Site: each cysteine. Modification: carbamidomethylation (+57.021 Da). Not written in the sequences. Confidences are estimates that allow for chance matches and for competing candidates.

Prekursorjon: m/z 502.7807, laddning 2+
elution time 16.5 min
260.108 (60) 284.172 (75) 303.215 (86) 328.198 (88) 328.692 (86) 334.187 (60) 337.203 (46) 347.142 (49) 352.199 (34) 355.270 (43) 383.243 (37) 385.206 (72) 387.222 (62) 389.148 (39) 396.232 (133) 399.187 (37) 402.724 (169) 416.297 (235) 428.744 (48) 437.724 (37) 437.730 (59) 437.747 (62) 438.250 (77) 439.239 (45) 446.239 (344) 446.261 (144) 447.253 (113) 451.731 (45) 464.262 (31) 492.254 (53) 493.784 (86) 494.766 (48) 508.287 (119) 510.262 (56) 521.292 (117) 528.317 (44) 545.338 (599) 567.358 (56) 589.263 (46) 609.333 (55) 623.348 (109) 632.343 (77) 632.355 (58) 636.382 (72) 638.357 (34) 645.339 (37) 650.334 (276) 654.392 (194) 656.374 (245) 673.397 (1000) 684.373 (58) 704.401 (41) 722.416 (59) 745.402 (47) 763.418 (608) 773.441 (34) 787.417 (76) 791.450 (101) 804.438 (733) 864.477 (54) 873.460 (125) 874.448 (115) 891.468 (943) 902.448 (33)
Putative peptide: LSMQEIKR
Reliability: firm
Bond coverage: 6 of 7
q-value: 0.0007
Precursor neutral mass: 1003.547 Da
Residues the ladder does not order: K7-R8
Ion assignments:
m/z 260.108: int(MQ)
m/z 303.215: y2
m/z 328.198: y5-H2O++
m/z 328.692: y5-NH3++
m/z 337.203: y5++
m/z 389.148: int(MQE)
m/z 402.724: y6++
m/z 416.297: y3
m/z 437.724: y7-NH3++
m/z 446.239: y7++
m/z 528.317: y4-NH3
m/z 545.338: y4
m/z 589.263: b5
m/z 656.374: y5-NH3
m/z 673.397: y5
m/z 787.417: y6-NH3
m/z 804.438: y6
m/z 873.460: y7-H2O
m/z 874.448: y7-NH3
m/z 891.468: y7

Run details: Species sampled: Flavobacterium sp. F52. Recorded for this sample: strain: DSM2064 (UW101); material: whole cells; medium: minimal A medium with xyloglucan. Digestion of the proteins employed trypsin. Note that the instrument was Orbitrap Fusion.